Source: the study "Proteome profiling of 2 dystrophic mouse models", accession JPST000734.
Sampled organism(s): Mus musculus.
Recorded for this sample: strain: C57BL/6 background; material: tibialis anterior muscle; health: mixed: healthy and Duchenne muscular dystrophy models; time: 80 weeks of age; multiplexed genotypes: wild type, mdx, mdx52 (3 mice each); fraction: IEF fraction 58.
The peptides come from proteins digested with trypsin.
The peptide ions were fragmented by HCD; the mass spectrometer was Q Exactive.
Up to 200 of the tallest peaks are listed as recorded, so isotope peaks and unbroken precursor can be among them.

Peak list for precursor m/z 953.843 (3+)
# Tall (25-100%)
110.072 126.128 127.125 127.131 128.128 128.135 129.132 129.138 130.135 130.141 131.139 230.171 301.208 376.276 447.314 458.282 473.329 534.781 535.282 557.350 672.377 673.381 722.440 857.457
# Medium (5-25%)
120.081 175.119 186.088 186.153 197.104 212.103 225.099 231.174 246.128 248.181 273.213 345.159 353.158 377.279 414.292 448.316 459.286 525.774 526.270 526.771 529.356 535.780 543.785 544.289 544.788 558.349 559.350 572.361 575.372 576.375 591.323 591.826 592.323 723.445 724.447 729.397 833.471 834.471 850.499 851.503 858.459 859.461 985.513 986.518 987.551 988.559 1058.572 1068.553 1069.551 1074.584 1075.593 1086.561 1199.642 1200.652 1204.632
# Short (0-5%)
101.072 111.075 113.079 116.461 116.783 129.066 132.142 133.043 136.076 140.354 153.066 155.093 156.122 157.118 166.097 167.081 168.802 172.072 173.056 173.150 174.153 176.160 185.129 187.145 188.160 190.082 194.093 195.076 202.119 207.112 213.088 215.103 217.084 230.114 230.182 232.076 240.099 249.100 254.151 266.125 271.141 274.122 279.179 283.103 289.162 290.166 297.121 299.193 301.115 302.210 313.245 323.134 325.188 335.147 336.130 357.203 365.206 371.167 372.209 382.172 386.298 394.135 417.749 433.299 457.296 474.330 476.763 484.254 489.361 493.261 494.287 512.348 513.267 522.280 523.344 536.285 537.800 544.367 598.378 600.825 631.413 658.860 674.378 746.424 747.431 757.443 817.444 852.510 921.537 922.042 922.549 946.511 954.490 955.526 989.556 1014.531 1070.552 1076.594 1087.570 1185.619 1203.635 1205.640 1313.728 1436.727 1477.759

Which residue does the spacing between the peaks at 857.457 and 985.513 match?
The separation is 128.056, consistent with glutamine (Q) at residue mass 128.059.

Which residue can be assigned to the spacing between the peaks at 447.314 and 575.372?
The interval measures 128.058 and matches glutamine (Q), residue mass 128.059.

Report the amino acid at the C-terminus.
Lysine, i.e. K.

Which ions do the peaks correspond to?
  230.171 intact tag
  127.131 reporter ion
  458.282 b1+
  131.139 reporter ion
  376.276 y1+
  127.125 reporter ion
  130.135 reporter ion
  672.377 b3+
  128.135 reporter ion
  535.282 b7-H2O++ isotope
  447.314 y2+
  557.350 b2+
  110.072 imm H
  722.440 y4+
  534.781 b7-H2O++
  129.132 reporter ion
  128.128 reporter ion
  129.138 reporter ion
  857.457 b5+
  130.141 reporter ion
  126.128 reporter ion
  673.381 b3+ isotope
  575.372 y3+
  723.445 y4+ isotope
  591.826 b8-H2O++ isotope
  544.289 b7++ isotope
  858.459 b5+ isotope
  459.286 b1+ isotope
  591.323 b8-H2O++
  212.103 internal QT-H2O
  558.349 b2+ isotope
  120.081 imm F
  543.785 b7++
  225.099 internal SH
  851.503 y5+ isotope
  833.471 y5-NH3+
  850.499 y5+
  448.316 y2+ isotope
  1068.553 b7-H2O+
  1069.551 b7-H2O+ isotope
  986.518 b6+ isotope
  246.128 internal C[+57.0215]I-CO
  377.279 y1+ isotope
  576.375 y3+ isotope
  1074.584 y7+
  1075.593 y7+ isotope
  353.158 internal SHQ
  729.397 b4+
  231.174 intact tag isotope
  535.780 b7-H2O++ 2nd isotope
  987.551 y6+
  985.513 b6+
  186.088 internal GQ
  1199.642 b8+
  1086.561 b7+
  544.788 b7++ 2nd isotope
  834.471 y5-NH3+ isotope
  592.323 b8-H2O++ 2nd isotope
  559.350 b2+ 2nd isotope
  197.104 internal SH-CO
  1200.652 b8+ isotope
  529.356 a2+
  1058.572 a7+
  724.447 y4+ 2nd isotope
  345.159 internal IAC[+57.0215]
  859.461 b5+ 2nd isotope
  988.559 y6+ isotope
  101.072 imm Q
  266.125 internal HQ
  230.114 internal QT
  484.254 b6-H2O++
  536.285 b7-H2O++ 3rd isotope
  493.261 b6++
  301.115 internal DGQ
  1087.570 b7+ isotope
  274.122 internal C[+57.0215]I
  1070.552 b7-H2O+ 2nd isotope
  1076.594 y7+ 2nd isotope
  133.043 imm C(cam)
  1185.619 y8-H2O+
  852.510 y5+ 2nd isotope
  215.103 internal VD
  111.075 imm H isotope
  537.800 y7++
  1203.635 y8+
  202.119 internal QT-CO
  217.084 internal ES
  335.147 internal SHQ-H2O
  173.056 internal DG
  989.556 y6+ 2nd isotope
  232.076 internal AC[+57.0215]
  494.287 y6++
  658.860 y9++
  365.206 b4++
  279.179 b2++
  132.142 reporter ion isotope
  185.129 internal IA

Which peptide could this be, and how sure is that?
[+229.1629]-K[+100.0160]VDGQQTIIAC[+57.0215]IESHQFQAK[+229.1629]
Estimated probability: 90%

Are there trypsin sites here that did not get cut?
No.